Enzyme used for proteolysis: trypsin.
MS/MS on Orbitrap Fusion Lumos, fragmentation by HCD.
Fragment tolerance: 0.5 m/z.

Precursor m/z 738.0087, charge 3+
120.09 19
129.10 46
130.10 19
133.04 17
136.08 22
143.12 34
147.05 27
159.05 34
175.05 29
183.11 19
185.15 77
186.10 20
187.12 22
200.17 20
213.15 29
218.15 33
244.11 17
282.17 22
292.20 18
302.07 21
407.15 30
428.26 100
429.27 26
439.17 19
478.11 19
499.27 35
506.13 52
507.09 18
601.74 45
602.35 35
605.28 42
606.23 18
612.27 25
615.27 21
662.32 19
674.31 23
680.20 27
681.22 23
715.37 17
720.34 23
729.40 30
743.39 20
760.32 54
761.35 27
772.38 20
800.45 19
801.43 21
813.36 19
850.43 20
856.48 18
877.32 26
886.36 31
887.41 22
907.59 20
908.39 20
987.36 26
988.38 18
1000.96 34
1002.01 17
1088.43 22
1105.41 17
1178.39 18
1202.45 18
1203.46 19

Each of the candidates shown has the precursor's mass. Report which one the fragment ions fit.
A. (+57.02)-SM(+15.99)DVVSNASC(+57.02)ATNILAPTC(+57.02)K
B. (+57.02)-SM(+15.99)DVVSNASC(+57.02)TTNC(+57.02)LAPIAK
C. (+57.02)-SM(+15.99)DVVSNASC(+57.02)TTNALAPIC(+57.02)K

B; (+57.02)-SM(+15.99)DVVSNASC(+57.02)TTNC(+57.02)LAPIAK. Matched b and y fragment ions: 8 for A, 15 for B and 11 for C.

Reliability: 85%
Assigned peaks: 129.10 [y1-18]; 147.05 [y1]; 218.15 [y2]; 292.20 [b2]; 407.15 [b3]; 428.26 [y4]; 429.27 [y4 iso1]; 478.11 [a4]; 499.27 [y5]; 506.13 [b4]; 507.09 [b4 iso1]; 605.28 [b5]; 606.23 [b5 iso1]; 612.27 [y6]; 674.31 [b6-18]; 772.38 [y7]; 877.32 [b8]; 886.36 [y8]; 887.41 [y8 iso1]; 987.36 [y9]; 988.38 [y9 iso1]; 1088.43 [y10]